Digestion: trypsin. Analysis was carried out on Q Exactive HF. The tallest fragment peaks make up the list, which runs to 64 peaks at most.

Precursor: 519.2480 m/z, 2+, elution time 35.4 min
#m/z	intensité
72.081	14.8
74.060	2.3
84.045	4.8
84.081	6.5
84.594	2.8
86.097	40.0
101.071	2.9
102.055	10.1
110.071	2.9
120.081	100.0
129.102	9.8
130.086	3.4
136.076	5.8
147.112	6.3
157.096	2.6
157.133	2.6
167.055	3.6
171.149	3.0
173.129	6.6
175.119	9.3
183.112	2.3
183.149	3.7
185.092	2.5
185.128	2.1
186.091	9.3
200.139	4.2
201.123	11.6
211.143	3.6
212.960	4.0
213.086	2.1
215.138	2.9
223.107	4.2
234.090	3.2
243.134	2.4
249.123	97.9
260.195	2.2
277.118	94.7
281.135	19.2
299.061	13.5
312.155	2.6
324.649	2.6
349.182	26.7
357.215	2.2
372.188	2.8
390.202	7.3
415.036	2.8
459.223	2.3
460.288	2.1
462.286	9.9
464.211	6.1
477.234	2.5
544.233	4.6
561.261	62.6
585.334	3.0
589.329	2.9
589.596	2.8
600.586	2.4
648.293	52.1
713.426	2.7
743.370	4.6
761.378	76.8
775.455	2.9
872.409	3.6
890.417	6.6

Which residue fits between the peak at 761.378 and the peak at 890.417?
The gap is 129.039, which matches glutamate (E), residue mass 129.043.

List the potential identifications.
FELSPDSSR (confidence 99%)

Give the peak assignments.
imm E-H2O: 84.045
imm L/I: 86.097
imm E: 102.055
imm F: 120.081
int SP-CO: 157.096
int LS-CO: 173.129
y1: 175.119
int LS-H2O: 183.112
int SP: 185.092
int LS: 201.123
int PD: 213.086
int EL-CO: 215.138
int EL: 243.134
a2: 249.123
b2: 277.118
y5²⁺: 281.135
y6²⁺: 324.649
y3: 349.182
b3-H2O: 372.188
b3: 390.202
b4-H2O: 459.223
y4: 464.211
b4: 477.234
y5-NH3: 544.233
y5: 561.261
y6: 648.293
y7-H2O: 743.370
y7: 761.378
y8-H2O: 872.409
y8: 890.417

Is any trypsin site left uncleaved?
The peptide contains none.

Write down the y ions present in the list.
y1, y3, y4, y5, y6, y7 and y8.

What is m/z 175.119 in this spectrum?
For m/z 175.119, the assignment is y1: the last residue (R), charge 1+.